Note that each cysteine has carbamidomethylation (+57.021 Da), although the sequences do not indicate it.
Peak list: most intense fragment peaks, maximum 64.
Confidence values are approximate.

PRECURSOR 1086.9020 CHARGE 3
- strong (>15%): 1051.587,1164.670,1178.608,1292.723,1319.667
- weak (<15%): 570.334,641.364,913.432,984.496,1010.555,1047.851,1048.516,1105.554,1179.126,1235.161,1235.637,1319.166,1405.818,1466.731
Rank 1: YLRPFDNQATLFDGSQLQLPAELAGAGPIR (prob. 90%)
Modifications: none
Molecular formula: C147H228N40O44
Mass error: +0.3 ppm
Share of listed intensity explained: 67%
Bonds covered: 9 of 29
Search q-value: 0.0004
Protein match: DUF6436 domain-containing protein (PP_5162, Q88CL8)
Fragment ions:
| m/z | ion |
|---|---|
| 570.33 | y6+ |
| 641.36 | y7+ |
| 1051.59 | y11+ |
| 1105.55 | b9+ |
| 1164.67 | y12+ |
| 1292.72 | y13+ |
| 1319.67 | b11+ |
| 1405.82 | y14+ |
| 1466.73 | b12+ |

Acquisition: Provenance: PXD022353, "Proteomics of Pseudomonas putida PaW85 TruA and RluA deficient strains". Species sampled: Pseudomonas putida KT2440. Experimental condition: strain: PaW85 (KT2440 isogenic); material: whole cells; genotype: rluA deletion; medium: M9 glucose + casamino acids; time: mid-log phase. The digestion used trypsin. Which instrument? LTQ Orbitrap XL.